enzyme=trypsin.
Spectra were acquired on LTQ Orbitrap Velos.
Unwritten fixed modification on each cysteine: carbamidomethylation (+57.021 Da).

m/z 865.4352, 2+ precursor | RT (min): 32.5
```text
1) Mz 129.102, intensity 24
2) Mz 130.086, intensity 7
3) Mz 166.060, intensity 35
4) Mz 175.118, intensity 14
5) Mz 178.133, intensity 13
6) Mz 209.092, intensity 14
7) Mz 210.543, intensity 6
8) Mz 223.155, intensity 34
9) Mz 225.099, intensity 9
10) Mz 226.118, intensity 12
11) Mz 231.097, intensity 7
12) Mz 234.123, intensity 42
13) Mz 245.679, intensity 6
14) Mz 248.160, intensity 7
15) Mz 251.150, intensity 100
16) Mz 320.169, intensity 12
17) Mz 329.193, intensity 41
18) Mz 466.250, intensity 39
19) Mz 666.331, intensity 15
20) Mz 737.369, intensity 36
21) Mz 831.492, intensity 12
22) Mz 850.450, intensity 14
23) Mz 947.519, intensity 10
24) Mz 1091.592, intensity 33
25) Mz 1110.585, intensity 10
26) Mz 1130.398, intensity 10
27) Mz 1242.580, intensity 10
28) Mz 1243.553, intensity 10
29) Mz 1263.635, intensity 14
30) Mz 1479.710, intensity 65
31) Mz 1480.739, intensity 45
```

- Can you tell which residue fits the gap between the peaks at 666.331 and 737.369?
  Delta = 71.038; match: alanine (A) (residue mass 71.037).

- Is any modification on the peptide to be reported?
  Negative.

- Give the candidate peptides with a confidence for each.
  LHSEGDQLLAAEHPGR 99%

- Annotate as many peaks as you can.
  175.12 = y1, 223.16 = a2, 225.10 = internal HS, 251.15 = b2, 320.17 = b3-H2O, 329.19 = y3, 466.25 = y4, 666.33 = y6, 737.37 = y7, 850.45 = y8, 1091.59 = y10, 1263.64 = y12, 1479.71 = y14

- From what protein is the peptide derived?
  Periplakin (PPL, O60437), residues 273 to 288.

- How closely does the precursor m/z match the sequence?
  That is an error of +0.9 ppm, since the calculated m/z is 865.4344.

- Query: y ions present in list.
  y1, y3, y4, y6, y7, y8, y10, y12 and y14.